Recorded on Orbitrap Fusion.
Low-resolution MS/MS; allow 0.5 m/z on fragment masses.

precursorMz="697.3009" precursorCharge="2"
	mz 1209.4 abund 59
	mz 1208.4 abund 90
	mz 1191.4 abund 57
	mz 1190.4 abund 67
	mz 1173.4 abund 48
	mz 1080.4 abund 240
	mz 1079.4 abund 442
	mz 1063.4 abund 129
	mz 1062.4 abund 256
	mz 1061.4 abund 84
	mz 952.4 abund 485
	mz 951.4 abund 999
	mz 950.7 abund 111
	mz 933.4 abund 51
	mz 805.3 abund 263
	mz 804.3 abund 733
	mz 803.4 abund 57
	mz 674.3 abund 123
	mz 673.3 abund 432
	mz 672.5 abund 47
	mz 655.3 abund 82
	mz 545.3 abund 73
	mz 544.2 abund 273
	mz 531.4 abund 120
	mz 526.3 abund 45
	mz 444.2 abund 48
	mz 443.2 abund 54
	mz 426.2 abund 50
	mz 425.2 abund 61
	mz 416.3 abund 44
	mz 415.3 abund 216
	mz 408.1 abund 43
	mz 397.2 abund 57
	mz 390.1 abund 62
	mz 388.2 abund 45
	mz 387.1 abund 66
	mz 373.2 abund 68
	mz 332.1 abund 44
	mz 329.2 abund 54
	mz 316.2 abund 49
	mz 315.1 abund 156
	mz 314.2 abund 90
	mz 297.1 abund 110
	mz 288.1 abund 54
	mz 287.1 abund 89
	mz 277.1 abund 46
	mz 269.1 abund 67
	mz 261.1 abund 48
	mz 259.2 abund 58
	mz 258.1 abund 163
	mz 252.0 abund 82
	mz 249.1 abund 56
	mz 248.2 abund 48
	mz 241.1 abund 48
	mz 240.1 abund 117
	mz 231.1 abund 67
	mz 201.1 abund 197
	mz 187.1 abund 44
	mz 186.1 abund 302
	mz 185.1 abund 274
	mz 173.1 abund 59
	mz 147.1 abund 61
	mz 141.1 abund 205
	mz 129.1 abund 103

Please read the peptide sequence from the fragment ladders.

Converting the precursor at m/z 697.3009 (2+) to neutral mass gives 1392.587 Da.

y series from the C-terminal end, starting value H2O + H+ (19.018):
y ion 185.1: +166.1 = a stretch that the mass alone does not identify
y ion 314.2: +129.1 = E
y ion 415.3: +101.1 = T
y ion 544.2: +128.9 = E
y ion 673.3: +129.1 = E
y ion 804.3: +131.0 = M
y ion 951.4: +147.1 = F
y ion 1079.4: +128.0 = K/Q
y ion 1208.4: +129.0 = E
The whole peptide (MH+) lies 185.2 above the last y ion, matching perhaps A + N, or G + K/Q (order unknown)

The b-ion series, read from the N-terminus, with a start of 1.007 (one proton):
b ion 186.1: +185.1 = perhaps A + N, or G + K/Q (order unknown)
b ion 315.1: +129.0 = E
b ion 443.2: +128.1 = K/Q
b ion 1209.4: +766.2 = a stretch that the mass alone does not identify
MH+ - H2O - last b ion: 166.2 = a stretch that the mass alone does not identify

The steps fix (185.1 Da)E(K/Q)FMEETE(166.1 Da), where a mass stands for residues that they leave open.

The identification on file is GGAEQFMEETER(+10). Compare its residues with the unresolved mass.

- GGA: calculated 185.080, observed 185.1
- R(+10): calculated 166.109, observed 166.1
Whole peptide: calculated 1392.586 Da, measured 1392.587.

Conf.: secure
Ions assigned:
951.4	y7
804.3	y6
952.4	y7 13C
1079.4	y8
673.3	y5
186.1	b3
185.1	y1
544.2	y4
805.3	y6 13C
1062.4	b10-H2O or y8-NH3
415.3	y3
315.1	b4
674.3	y5 13C
531.4	y8-H2O^2+
297.1	b4-H2O or y2-NH3
1208.4	y9
314.2	y2
287.1	a4
1061.4	y8-H2O
655.3	y5-H2O
545.3	y4 13C
1190.4	y9-H2O
425.2	b5-H2O
1209.4	b11
397.2	y3-H2O
443.2	b5
933.4	y7-H2O
526.3	y4-H2O
416.3	y3 13C